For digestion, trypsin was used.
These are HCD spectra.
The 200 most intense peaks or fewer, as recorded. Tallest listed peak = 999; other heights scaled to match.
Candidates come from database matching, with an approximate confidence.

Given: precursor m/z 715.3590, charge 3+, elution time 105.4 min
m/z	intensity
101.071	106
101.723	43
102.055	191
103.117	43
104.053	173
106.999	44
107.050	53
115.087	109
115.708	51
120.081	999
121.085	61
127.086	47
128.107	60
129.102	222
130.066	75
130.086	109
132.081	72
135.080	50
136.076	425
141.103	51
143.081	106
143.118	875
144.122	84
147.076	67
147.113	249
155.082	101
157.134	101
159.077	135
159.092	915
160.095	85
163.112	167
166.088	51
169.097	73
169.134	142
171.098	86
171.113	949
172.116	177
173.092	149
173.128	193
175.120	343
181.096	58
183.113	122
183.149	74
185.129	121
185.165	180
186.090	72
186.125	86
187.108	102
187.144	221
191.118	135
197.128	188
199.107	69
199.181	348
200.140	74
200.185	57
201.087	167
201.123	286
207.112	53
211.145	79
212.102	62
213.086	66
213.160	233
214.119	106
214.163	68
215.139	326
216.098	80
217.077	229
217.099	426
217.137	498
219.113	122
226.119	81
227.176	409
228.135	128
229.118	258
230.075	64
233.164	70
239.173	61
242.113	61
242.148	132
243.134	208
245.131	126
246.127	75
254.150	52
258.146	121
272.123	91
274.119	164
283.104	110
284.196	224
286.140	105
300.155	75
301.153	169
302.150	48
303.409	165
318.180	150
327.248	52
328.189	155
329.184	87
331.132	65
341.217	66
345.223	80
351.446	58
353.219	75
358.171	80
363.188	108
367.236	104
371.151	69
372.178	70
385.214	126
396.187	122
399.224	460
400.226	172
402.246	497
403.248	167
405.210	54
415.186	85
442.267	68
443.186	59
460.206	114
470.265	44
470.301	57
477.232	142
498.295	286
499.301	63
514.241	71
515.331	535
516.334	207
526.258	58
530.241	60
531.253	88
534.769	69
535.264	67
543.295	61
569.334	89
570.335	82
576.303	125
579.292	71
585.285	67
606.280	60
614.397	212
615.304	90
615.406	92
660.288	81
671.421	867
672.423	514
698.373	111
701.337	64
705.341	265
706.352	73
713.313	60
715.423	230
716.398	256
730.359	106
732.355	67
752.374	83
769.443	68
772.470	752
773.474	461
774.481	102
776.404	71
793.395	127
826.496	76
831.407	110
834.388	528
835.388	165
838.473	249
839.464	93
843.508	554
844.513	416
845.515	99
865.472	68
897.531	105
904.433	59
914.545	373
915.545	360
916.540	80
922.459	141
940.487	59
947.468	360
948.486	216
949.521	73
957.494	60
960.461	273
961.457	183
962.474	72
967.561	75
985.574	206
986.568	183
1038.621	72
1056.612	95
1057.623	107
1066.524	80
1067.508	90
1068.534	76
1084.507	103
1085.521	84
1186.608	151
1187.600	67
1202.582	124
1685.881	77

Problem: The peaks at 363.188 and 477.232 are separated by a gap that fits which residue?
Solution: Spacing 114.044 -> asparagine (N), residue mass 114.043.

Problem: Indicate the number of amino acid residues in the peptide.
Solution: Length: 20 residues.

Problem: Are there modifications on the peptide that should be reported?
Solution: No, none to report.

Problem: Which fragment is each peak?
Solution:
  102.06 imm. E
  120.08 imm. F
  121.09 imm. F isotope
  129.10 y1-H2O+
  130.07 y2-NH3++
  130.09 y1-NH3+
  147.11 y1+
  173.09 y3-H2O++
  173.13 a2+
  183.11 b2-H2O+
  201.12 b2+
  258.15 y2-H2O+
  363.19 y3+
  405.21 b4+
  460.21 y4-NH3+
  477.23 y4+
  576.30 y5+
  705.34 y6+
  793.40 b8+
  834.39 y7+
  835.39 y7+ isotope
  922.46 b9-H2O+
  947.47 y8+
  1084.51 b11+
  1186.61 y11-H2O+

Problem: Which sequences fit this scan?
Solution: VTFGPFSGFSGIIEEVNSEK (99%)
Apparently also in the isolation window: AVLDVAETGTEAAAATGVIGGIR, charge 3, m/z 714.72; its peaks: b2+ 171.11, y1+ 175.12, b3+ 284.20, y3+ 345.22, b4+ 399.22, y4+ 402.25, b5+ 498.30, y5+ 515.33, b6+ 569.33, y6+ 614.40, y7+ 671.42, b7+ 698.37, y8+ 772.47, y9+ 843.51, y10+ 914.55, b10+ 957.49, y11+ 985.57, y12+ 1056.61